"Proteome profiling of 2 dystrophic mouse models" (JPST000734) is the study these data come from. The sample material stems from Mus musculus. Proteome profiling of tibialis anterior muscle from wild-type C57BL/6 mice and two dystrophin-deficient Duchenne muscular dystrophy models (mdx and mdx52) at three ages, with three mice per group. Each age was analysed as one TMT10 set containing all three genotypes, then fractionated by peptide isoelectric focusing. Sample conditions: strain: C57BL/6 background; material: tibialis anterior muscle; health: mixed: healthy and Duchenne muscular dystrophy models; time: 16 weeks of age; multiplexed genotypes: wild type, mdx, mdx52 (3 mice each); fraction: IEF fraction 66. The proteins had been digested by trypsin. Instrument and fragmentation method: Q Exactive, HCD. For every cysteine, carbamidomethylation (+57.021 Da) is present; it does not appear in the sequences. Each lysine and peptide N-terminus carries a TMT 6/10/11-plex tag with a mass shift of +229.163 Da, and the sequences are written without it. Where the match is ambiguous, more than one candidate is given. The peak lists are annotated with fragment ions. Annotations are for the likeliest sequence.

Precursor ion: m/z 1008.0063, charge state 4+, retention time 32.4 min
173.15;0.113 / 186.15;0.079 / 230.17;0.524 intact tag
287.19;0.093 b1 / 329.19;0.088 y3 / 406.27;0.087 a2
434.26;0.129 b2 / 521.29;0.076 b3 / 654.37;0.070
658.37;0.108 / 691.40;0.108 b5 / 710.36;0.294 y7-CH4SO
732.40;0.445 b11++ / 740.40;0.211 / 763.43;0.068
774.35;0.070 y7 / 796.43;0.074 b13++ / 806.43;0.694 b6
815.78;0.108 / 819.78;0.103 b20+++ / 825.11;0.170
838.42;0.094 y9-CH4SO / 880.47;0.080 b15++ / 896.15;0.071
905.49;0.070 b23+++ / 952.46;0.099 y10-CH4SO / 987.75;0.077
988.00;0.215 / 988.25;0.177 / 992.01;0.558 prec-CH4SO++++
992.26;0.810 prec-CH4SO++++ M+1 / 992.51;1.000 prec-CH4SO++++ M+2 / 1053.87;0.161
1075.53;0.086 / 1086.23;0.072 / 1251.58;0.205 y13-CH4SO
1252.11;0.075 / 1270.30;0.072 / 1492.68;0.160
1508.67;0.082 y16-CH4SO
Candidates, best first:
#1 GFSGLDGAKGDAGPAGPKGEP(+15.99)GSP(+15.99)GENGAP(+15.99)GQM(+15.99)GPR	30%